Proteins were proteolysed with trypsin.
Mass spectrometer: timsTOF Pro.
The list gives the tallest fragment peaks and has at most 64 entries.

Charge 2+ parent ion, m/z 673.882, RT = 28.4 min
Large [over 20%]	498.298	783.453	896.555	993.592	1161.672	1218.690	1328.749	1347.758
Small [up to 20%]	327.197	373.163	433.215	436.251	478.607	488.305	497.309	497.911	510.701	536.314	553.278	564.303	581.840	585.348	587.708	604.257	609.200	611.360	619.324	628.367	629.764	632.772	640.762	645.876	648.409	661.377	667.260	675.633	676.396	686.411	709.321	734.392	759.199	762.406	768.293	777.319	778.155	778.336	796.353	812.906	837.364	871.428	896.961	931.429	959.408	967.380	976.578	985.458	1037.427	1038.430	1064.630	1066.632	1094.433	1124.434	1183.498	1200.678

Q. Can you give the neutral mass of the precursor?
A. It comes to 1345.749 Da, via (m/z − 1.00728) × 2.

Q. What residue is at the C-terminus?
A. K, lysine.

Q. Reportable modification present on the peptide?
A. Modifications to report: none.

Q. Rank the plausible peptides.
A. GAGPAPLPTPVLEK
Assignment confidence: 0.99

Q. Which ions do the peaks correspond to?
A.
433.215: b6-18
488.305: y4
497.309: y9^2+
536.314: a7
564.303: b7
585.348: y5
661.377: b8
686.411: y6
762.406: b9
783.453: y7
896.555: y8
976.578: y9-17
993.592: y9
1064.630: y10
1161.672: y11
1200.678: b13
1218.690: y12

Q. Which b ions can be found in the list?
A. b7, b8, b9 and b13.